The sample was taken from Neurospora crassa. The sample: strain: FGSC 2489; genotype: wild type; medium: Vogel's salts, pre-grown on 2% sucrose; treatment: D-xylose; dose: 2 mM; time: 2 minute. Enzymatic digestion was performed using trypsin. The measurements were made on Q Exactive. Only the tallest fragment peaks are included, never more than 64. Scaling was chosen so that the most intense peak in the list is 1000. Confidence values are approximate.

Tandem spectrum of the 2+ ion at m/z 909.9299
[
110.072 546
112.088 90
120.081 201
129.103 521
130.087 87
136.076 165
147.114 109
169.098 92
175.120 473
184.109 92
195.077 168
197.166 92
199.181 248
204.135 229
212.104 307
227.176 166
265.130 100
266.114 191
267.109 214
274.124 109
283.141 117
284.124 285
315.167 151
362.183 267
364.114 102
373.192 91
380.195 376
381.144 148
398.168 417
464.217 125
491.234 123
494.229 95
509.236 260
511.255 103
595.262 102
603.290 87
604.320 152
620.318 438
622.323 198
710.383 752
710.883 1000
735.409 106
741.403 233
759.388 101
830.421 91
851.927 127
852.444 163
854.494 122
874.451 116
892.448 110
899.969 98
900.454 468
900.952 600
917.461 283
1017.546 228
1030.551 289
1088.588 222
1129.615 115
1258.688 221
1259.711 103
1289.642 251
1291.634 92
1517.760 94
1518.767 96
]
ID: ELHELLMETQMMEGK
Confidence in the match: 99%
Modifications: none; Calculated monoisotopic mass: 1817.8362 Da; Mass error: +5.0 ppm; Share of listed intensity explained: 24%; Cleavages seen: 8 of 14; Protein: Multifunctional methyltransferase subunit trm112 (rmt-1, Q8X0S4); Measured neutral mass: 1817.845 Da; Residues the ladder does not order: E1-H3, M7-Q10, M12-E13
Peaks accounted for: 110.072 H immonium | 129.103 y1-H2O | 130.087 y1-NH3 | 147.114 y1 | 204.135 y2 | 315.167 y3-H2O | 362.183 b3-H2O | 380.195 b3 | 464.217 y4 | 491.234 b4-H2O | 509.236 b4 | 595.262 y5 | 604.320 b5-H2O | 622.323 b5 | 735.409 b6